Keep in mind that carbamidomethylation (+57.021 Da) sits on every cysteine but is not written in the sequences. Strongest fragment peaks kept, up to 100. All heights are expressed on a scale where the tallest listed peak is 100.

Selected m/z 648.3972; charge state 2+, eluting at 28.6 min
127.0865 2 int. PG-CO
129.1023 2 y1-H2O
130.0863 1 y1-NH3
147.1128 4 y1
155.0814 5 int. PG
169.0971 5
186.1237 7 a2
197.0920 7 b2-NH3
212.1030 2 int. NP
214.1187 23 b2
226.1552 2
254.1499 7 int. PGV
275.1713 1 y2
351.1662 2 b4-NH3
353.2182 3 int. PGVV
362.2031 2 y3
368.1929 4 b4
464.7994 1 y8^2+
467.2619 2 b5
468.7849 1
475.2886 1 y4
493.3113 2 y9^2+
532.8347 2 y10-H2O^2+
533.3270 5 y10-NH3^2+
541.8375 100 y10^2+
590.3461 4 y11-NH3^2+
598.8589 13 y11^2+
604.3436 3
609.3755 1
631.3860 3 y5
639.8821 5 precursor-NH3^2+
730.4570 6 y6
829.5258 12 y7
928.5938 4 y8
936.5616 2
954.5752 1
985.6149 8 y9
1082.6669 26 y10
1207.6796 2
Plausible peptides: {"VNPGVVVRISQK": "near certain"}
Intensity explained: 94%; Cleavages seen: 11 of 11; Protein: Bactericidal permeability-increasing protein (BPI, P17213); Position in protein: 32-43; Taxon: Homo sapiens; Precursor neutral mass: 1294.780 Da

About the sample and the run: The sample originates from Homo sapiens. Fragmented using HCD.